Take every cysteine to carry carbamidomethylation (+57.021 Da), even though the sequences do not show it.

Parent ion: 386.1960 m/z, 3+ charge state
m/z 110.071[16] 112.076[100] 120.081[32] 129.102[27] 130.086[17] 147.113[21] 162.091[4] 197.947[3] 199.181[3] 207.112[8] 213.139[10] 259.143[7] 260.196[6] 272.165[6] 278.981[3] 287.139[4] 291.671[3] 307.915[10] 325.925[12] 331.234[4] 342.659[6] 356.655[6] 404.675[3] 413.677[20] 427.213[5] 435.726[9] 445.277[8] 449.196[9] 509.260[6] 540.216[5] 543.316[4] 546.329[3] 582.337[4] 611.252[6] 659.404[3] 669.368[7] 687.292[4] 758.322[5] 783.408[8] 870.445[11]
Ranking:
- (+42.01)-PFSNSHNALK [99%]
Mods: acetylation on the N-terminus; Theoretical neutral mass: 1155.5673 Da; Intensity explained: 78%; Protein's organism: Homo sapiens; Neutral mass: 1155.566 Da; Order taken from the database: none
Fragment annotation: [(147.113, "y(1)"), (260.196, "y(2)"), (331.234, "y(3)"), (445.277, "y(4)"), (582.337, "y(5)"), (291.671, "y(5)(2+)"), (669.368, "y(6)"), (783.408, "y(7)"), (870.445, "y(8)"), (435.726, "y(8)(2+)"), (509.260, "y(9)(2+)"), (287.139, "b(2)"), (356.655, "b(6)(2+)"), (413.677, "b(7)(2+)"), (449.196, "b(8)(2+)"), (129.102, "y(1)-18"), (130.086, "y(1)-17"), (427.213, "y(8)-17(2+)"), (404.675, "b(7)-18(2+)"), (112.076, "a(1)"), (259.143, "a(2)"), (110.071, "H immonium"), (120.081, "F immonium")]

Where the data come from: The biological material was derived from Homo sapiens. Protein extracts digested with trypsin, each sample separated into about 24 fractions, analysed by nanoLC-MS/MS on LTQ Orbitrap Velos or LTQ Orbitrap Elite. The proteins were cleaved with trypsin. Which fragmentation method? HCD.